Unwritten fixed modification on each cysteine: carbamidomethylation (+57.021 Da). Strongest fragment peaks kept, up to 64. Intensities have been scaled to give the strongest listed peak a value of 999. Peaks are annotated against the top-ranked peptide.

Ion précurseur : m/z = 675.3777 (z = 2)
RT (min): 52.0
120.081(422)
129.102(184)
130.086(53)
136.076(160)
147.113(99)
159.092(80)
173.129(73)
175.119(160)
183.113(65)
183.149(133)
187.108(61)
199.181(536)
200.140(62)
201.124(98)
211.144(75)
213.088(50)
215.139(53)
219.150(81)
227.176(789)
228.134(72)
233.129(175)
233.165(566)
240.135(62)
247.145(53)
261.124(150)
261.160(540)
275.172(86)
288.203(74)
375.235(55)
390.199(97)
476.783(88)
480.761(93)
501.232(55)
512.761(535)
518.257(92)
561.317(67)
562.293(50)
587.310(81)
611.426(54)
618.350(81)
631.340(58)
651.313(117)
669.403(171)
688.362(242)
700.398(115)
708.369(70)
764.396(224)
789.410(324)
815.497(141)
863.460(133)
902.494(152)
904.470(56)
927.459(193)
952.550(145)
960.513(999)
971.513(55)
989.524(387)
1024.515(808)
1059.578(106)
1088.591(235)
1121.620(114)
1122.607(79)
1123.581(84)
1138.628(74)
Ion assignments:
* 175.119 = y1
* 288.203 = y2
* 375.235 = y3
* 651.313 = y5
* 764.396 = y6
* 927.459 = y7
* 1024.515 = y8
* 512.761 = y8²⁺
* 1123.581 = y9
* 562.293 = y9²⁺
* 227.176 = b2
* 700.398 = y6-CH4SO
* 863.460 = y7-CH4SO
* 960.513 = y8-CH4SO
* 480.761 = y8-CH4SO²⁺
* 1059.578 = y9-CH4SO
* 199.181 = a2
* 136.076 = Imm-Y
Possible peptides: {"LLVPYIM(ox)ESIR": "98%"}
Share of listed intensity explained: 46%
Bonds covered: 8 of 10
Measured neutral mass: 1348.741 Da
Looks chimeric with: LFVSLTGLQDAGK [z=2] - y1 147.113, b2 261.160, y3 275.172, y4 390.199, y5 518.257, y6 631.340, y7 688.362, y8 789.410, y9 902.494, y10 989.524, y11 1088.591

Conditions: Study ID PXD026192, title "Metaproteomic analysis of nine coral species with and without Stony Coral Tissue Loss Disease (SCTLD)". Coral skeleton with tissue was lysed in 5% SDS by brushing and tip sonication, then reduced (DTT), alkylated (CAA) and trypsin-digested on micro S-traps; label-free bottom-up LC-MS/MS on an Orbitrap Fusion Lumos. Recorded for this sample: organism: Meandrina meandrites; material: coral nubbin (tissue with skeleton). The protein sample was treated with trypsin for digestion. Instrument | Orbitrap Fusion Lumos.